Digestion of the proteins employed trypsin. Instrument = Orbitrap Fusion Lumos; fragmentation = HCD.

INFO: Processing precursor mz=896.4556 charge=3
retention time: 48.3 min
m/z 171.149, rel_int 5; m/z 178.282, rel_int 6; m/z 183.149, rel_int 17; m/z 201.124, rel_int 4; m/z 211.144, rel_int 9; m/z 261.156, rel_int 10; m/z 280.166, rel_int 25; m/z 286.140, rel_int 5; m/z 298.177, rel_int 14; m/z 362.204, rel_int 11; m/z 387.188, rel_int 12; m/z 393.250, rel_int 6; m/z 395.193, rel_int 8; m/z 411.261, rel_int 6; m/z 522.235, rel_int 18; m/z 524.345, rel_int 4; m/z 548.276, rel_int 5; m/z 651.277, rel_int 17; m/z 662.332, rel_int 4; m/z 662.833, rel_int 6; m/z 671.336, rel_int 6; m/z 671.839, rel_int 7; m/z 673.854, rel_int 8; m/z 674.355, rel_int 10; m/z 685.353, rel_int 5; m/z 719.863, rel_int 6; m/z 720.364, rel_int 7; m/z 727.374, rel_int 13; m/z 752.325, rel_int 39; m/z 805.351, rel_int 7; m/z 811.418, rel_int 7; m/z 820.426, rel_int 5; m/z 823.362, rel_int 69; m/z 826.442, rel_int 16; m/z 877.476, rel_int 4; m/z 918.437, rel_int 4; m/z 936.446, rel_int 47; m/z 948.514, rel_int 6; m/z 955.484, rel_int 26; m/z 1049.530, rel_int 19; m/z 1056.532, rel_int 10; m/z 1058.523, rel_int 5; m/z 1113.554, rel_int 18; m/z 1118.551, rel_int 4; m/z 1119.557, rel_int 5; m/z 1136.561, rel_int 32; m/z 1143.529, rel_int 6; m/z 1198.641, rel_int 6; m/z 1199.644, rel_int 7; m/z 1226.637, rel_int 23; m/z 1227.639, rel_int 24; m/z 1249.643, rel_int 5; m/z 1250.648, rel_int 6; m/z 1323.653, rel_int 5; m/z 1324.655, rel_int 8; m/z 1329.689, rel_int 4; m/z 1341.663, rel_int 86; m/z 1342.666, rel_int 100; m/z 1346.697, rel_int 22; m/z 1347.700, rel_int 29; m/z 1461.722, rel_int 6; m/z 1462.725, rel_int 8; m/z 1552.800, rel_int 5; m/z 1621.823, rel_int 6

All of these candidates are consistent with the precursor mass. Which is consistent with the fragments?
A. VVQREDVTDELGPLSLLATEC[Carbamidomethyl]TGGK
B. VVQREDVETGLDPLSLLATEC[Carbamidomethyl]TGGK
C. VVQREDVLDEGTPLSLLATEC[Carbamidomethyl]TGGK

Selected: B, VVQREDVETGLDPLSLLATEC[Carbamidomethyl]TGGK. Matched b and y ions by option: 17 for A, 22 for B and 17 for C.

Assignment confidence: very strong
Fragment ions: 171.149 is a(2), 183.149 is internal-PL-28, 201.124 is internal-LS, 211.144 is internal-PL, 261.156 is y(3), 280.166 is internal-PLS-18, 286.140 is internal-GLD, 298.177 is internal-PLS, 362.204 is y(4), 387.188 is internal-VETG, 411.261 is internal-PLSL, 522.235 is y(5), 524.345 is internal-PLSLL, 548.276 is b(10)-18^2+, 651.277 is y(6), 662.332 is b(12)-18^2+, 662.833 is b(12)-18^2+ M+1, 671.336 is b(12)^2+, 671.839 is b(12)^2+ M+1, 673.854 is y(13)^2+, 674.355 is y(13)^2+ M+1, 719.863 is b(13)^2+, 720.364 is b(13)^2+ M+1, 727.374 is b(6), 752.325 is y(7), 805.351 is y(8)-18, 823.362 is y(8), 826.442 is b(7), 918.437 is y(9)-18, 936.446 is y(9), 955.484 is b(8), 1049.530 is y(10), 1056.532 is b(9), 1113.554 is b(10), 1118.551 is y(11)-18, 1119.557 is y(11)-18 M+1, 1136.561 is y(11), 1198.641 is a(11), 1199.644 is a(11) M+1, 1226.637 is b(11), 1227.639 is b(11) M+1, 1249.643 is y(12), 1250.648 is y(12) M+1, 1323.653 is b(12)-18, 1341.663 is b(12), 1342.666 is b(12) M+1, 1346.697 is y(13), 1347.700 is y(13) M+1, 1461.722 is y(14), 1462.725 is y(14) M+1